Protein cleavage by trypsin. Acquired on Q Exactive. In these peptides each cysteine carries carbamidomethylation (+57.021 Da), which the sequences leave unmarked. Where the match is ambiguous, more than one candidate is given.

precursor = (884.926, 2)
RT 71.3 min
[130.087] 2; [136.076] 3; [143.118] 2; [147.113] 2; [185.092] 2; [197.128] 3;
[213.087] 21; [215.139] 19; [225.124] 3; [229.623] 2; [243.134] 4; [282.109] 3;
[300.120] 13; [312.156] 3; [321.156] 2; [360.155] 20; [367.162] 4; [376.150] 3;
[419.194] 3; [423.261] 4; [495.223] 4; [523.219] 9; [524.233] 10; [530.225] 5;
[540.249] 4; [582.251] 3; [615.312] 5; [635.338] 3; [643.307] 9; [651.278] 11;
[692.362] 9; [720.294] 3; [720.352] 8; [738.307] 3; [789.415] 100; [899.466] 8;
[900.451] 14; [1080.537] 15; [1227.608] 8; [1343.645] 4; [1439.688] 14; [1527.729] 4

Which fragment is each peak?
147.113 [y1]; 423.261 [y3]; 635.338 [y5]; 692.362 [y6]; 789.415 [y7]; 1080.537 [y9]; 1227.608 [y10]; 1439.688 [y12]; 720.352 [y12²⁺]; 243.134 [b2]; 130.087 [y1-NH3]; 899.466 [y8-H2O]; 900.451 [y8-NH3]; 225.124 [b2-H2O]; 312.156 [b3-H2O]; 524.233 [b5-H2O]; 215.139 [a2]; 185.092 [int SP]; 213.087 [int PD]; 282.109 [int SPD-H2O]; 300.120 [int SPD]; 360.155 [int PDF]; 367.162 [int PGPD]; 376.150 [int PDY]; 523.219 [int PDFY]; 530.225 [int PGPDY]; 643.307 [int PGPDYI]; 651.278 [int PDFYQ]; 136.076 [imm Y]

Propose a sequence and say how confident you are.
1. ELSPDFYQPGPDYIK (high, 99%)

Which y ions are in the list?
y1, y3, y5, y6, y7, y9, y10 and y12.